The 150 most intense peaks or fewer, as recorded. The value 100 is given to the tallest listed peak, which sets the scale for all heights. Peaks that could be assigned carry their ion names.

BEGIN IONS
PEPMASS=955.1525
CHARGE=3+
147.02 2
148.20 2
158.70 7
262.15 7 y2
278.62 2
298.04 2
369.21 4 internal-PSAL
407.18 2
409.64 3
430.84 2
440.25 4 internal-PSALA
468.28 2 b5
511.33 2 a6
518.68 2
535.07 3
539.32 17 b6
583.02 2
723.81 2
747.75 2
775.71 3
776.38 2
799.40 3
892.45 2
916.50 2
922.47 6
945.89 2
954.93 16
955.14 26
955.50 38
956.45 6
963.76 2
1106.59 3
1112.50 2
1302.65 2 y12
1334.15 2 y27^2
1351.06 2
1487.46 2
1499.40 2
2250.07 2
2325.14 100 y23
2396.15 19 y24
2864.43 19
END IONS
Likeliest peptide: VPSALAPASQEPSPAASAEADGKLIQDSR
Estimated confidence: about even
Neutral mass: 2862.436 Da

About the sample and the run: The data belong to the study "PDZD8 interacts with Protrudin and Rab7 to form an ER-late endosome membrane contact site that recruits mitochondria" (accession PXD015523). The sample was taken from Homo sapiens. Sample details: strain: HCT116; material: cells; treatment: DSP crosslinking; extract: immunoprecipitation, on-bead tryptic digest. Proteolysis: trypsin. Spectra were acquired on Q Exactive Plus. Peaks come from MaxQuant's processed lists, in which most multiply charged fragments are given as 1+.